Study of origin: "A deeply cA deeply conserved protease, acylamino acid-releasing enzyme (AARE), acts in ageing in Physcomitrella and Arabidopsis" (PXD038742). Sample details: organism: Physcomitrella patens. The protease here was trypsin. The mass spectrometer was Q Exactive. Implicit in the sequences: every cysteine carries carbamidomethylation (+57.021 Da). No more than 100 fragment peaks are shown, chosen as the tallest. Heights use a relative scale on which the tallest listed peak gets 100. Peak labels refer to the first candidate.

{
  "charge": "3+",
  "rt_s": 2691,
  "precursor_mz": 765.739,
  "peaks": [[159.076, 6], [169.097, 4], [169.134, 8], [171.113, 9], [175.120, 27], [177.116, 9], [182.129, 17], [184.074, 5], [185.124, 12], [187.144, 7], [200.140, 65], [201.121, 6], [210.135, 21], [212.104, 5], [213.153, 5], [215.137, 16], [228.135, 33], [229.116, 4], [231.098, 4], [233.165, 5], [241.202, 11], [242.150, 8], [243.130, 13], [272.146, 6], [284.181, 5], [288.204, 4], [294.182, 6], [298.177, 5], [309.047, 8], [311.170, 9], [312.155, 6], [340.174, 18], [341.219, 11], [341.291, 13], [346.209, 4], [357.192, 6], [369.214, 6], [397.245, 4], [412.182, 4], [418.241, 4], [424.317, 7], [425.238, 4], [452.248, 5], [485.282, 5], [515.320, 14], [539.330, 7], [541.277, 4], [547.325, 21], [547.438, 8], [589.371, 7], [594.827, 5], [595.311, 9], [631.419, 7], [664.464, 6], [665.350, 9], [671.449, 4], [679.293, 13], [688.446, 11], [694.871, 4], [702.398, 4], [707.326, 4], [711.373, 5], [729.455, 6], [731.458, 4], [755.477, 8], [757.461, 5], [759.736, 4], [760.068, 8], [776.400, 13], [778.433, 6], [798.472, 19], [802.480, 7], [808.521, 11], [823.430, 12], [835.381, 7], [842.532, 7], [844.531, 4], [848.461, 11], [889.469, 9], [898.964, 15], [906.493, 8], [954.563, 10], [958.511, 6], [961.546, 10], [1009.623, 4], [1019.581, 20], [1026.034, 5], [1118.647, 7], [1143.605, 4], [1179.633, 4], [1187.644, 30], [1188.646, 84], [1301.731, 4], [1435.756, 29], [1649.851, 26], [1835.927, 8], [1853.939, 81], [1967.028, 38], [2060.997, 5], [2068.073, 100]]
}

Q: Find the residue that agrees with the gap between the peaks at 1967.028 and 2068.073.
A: gap=101.045; residue=threonine (T); residue mass=101.048

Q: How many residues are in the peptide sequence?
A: Residues: 19.

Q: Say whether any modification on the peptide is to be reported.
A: The answer is no.

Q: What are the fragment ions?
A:
mz,ion
175.120,y1
200.140,a2
228.135,b2
311.170,b3-H2O
312.155,b3-NH3
418.241,y3
425.238,b4-NH3
759.736,prec-H2O 3+
760.068,prec-NH3 3+
823.430,y6
898.964,y14 2+
1026.034,y17-NH3 2+
1435.756,y11
1649.851,y13
1835.927,y15-H2O
1853.939,y15
1967.028,y16
2068.073,y17

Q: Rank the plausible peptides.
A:
  QVTLGFVDLLRDDYIEKDR	0.99

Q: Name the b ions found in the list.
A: b2.

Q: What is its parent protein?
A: Ribulose bisphosphate carboxylase large chain (rbcL, P34915, Physcomitrium patens), residues 340 to 358.